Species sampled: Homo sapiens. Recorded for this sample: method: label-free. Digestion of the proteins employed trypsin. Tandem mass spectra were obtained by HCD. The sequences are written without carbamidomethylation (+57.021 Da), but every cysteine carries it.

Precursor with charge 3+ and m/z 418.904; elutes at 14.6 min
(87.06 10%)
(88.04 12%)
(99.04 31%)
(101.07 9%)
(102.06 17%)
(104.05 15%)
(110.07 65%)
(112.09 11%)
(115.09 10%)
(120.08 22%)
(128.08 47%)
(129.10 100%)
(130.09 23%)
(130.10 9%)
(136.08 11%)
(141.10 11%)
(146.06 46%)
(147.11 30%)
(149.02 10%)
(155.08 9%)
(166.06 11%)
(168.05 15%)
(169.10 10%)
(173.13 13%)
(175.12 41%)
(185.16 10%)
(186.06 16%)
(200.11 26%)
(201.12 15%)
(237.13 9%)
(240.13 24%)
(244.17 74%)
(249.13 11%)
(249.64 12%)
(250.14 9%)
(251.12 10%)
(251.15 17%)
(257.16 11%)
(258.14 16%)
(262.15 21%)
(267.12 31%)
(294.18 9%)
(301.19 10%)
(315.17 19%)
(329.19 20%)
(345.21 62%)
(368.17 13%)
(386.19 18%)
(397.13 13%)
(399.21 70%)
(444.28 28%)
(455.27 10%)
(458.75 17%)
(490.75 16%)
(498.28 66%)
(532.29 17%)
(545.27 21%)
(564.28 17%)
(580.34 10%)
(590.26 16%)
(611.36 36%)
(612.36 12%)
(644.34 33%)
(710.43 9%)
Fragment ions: 104.05 = imm(M); 110.07 = imm(H); 112.09 = imm(R-NH3); 175.12 = y1; 200.11 = y3++; 249.64 = y4++; 262.15 = y2; 399.21 = y3; 498.28 = y4; 532.29 = b10-NH3++; 545.27 = b5; 580.34 = b6-CH4SO; 611.36 = y5; 644.34 = b6; 710.43 = y6
Putative IDs:
1) KM(+15.99)APTVLVHSR | 99%
PTMs: oxidation on M2
Theoretical neutral mass: 1253.6914 Da
Matched intensity: 31%
From protein: BCL-6 corepressor (BCOR, Q6W2J9)
Residues: 460-470
Taxon: Homo sapiens
Observed mass: 1253.690 Da
Stretches of unproven order: K1-T5